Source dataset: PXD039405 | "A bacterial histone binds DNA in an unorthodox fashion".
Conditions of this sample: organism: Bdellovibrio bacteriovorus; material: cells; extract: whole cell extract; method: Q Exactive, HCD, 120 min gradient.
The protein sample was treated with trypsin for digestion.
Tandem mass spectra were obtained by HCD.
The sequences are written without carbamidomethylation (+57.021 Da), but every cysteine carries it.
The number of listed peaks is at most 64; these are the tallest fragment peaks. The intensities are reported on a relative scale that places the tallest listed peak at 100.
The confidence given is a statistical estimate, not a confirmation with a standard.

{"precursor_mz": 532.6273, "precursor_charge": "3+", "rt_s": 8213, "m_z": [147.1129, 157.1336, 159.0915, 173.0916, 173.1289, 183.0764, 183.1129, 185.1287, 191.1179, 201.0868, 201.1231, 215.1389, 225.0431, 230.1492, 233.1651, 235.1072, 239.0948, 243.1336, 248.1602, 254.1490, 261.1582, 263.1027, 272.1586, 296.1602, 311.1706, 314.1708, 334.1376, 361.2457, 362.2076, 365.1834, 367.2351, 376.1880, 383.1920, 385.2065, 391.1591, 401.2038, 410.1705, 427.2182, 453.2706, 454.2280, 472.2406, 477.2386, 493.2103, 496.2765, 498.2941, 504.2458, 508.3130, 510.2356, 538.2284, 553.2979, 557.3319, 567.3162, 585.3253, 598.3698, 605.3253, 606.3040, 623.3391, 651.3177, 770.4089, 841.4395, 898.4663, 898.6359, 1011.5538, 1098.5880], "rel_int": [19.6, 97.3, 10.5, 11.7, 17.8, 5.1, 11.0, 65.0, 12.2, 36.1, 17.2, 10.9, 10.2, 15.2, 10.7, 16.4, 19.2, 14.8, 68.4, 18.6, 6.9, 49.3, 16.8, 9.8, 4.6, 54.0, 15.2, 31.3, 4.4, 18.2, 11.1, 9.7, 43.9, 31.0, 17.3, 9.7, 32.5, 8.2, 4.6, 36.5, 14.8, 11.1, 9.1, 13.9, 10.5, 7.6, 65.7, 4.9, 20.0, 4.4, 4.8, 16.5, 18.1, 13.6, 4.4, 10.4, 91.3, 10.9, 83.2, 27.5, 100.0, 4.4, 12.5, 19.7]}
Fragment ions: 147.11 y1+ +K | 248.16 y2+ +T | 361.25 y3+ +I | 508.31 y4+ +F | 623.34 y5+ +D | 770.41 y6+ +F | 841.44 y7+ +A | 898.47 y8+ +G | 1011.55 y9+ +L | 1098.59 y10+ +S | 185.13 b2+ +AL | 314.17 b3+ +E | 385.21 b4+ +A | 498.29 b5+ +L | 585.33 b6+ +S | 230.15 y2-H2O+ | 605.33 y5-H2O+ | 296.16 b3-H2O+ | 567.32 b6-H2O+ | 157.13 a2+ | 557.33 a6+ | 173.09 int(EA-CO) | 173.13 int(LS-CO) | 183.08 int(EA-H2O) | 183.11 int(LS-H2O) | 201.09 int(EA) | 201.12 int(LS) | 215.14 int(IT) | 233.17 int(FI-CO) | 235.11 int(FD-CO) | 243.13 int(LE) | 254.15 int(ALS-H2O) | 261.16 int(FI) | 263.10 int(FD) | 272.16 int(ALS) | 334.14 int(AFD) | 362.21 int(FIT) | 376.19 int(DFI) | 391.16 int(GAFD) | 401.20 int(EALS) | 410.17 int(FDF)
Interpretation: ALEALSLGAFDFITK - 0.99
Mods: none
Molecular formula: C75H118N16O22
Mass error: -0.4 ppm
Matched intensity: 79%
Bonds covered: 13 of 14
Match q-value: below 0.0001
Measured neutral mass: 1594.860 Da
Order not shown by the fragments: A1-L2